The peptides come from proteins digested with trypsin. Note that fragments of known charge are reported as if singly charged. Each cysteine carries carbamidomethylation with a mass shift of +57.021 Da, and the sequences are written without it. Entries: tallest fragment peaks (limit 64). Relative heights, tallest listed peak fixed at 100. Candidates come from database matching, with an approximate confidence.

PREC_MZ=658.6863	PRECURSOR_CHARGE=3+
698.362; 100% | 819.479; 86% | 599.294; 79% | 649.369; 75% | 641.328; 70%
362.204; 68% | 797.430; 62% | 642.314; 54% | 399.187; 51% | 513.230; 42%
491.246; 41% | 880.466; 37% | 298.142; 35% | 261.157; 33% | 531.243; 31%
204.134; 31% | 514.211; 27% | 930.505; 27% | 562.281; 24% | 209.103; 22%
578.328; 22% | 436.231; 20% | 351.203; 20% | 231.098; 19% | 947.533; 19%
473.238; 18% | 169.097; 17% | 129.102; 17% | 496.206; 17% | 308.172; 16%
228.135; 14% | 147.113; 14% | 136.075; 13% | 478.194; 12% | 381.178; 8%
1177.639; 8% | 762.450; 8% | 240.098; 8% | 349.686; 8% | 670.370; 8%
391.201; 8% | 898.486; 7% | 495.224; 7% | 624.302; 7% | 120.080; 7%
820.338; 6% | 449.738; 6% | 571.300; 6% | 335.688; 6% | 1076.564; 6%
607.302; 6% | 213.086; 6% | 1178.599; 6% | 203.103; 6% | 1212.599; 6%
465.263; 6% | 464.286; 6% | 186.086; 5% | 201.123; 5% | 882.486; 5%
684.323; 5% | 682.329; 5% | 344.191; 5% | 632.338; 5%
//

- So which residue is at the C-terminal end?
  That is lysine (K).

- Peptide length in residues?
  18 residues long.

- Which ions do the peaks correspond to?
  147.11 y1 +K, 204.13 y2 +G, 351.20 y3 +F, 464.29 y4 +L, 578.33 y5 +N, 649.37 y6 +A, 762.45 y7 +I, 819.48 y8 +G, 947.53 y9 +Q, 1076.56 y10 +E, 209.10 b2 +AH, 308.17 b3 +V, 436.23 b4 +Q, 599.29 b5 +Y, 698.36 b6 +V, 349.69 b6++, 797.43 b7 +V, 898.49 b8 +T, 449.74 b8++, 1212.60 b11 +EQG, 129.10 y1-H2O, 632.34 y6-NH3, 930.51 y9-NH3, 880.47 b8-H2O, 571.30 a5, 670.37 a6, 186.09 int(QG), 201.12 int(VT), 203.10 int(TE-CO), 213.09 int(TE-H2O), 228.14 int(VQ), 231.10 int(TE), 362.20 int(YVV), 120.08 F immonium, 136.08 Y immonium

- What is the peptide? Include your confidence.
  AHVQYVVTEQGIANLFGK
Probability correct: 99%
Other possibilities: -